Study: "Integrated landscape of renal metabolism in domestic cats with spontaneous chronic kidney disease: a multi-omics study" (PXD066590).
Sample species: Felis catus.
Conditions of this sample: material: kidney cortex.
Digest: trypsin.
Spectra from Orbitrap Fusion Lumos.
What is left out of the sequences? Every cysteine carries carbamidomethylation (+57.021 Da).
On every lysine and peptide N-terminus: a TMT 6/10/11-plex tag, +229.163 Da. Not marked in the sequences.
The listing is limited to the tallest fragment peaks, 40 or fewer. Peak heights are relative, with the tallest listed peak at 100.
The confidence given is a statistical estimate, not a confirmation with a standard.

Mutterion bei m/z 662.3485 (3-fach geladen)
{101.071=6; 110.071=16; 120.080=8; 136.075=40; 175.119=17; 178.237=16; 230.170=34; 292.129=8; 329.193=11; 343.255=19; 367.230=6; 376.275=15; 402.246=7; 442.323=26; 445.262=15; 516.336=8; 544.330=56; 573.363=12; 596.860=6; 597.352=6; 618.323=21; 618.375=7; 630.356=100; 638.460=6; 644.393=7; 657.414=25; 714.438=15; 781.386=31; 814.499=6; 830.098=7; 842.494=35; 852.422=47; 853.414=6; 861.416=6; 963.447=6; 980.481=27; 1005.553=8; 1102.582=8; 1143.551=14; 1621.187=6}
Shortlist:
1) GSAVLGQYQAYSEQVR (prob. 0.99)
Mods: only the fixed ones | Monoisotopic mass: 1984.0217 Da | Mass error: +1.0 ppm | Explained intensity: 59% | Bond coverage: 11 of 15 | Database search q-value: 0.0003 | Source protein: Hexose-6-phosphate dehydrogenase/glucose 1-dehydrogenase (H6PD, A0ABI8AH70) | Location: 474-489 | Measured neutral mass: 1984.024 Da | Stretches of unproven order: G1-A3, S12-E13, Q14-V15
Peak assignments: Q immonium at 101.071 | Y immonium at 136.075 | y1 at 175.119 | intact tag at 230.170 | int. QY at 292.129 | y3 at 402.246 | b3 at 445.262 | a4 at 516.336 | b4 at 544.330 | y5 at 618.323 | b5 at 657.414 | b6 at 714.438 | y6 at 781.386 | a7 at 814.499 | b7 at 842.494 | y7 at 852.422 | y8-17 at 963.447 | y8 at 980.481 | b8 at 1005.553 | y9 at 1143.551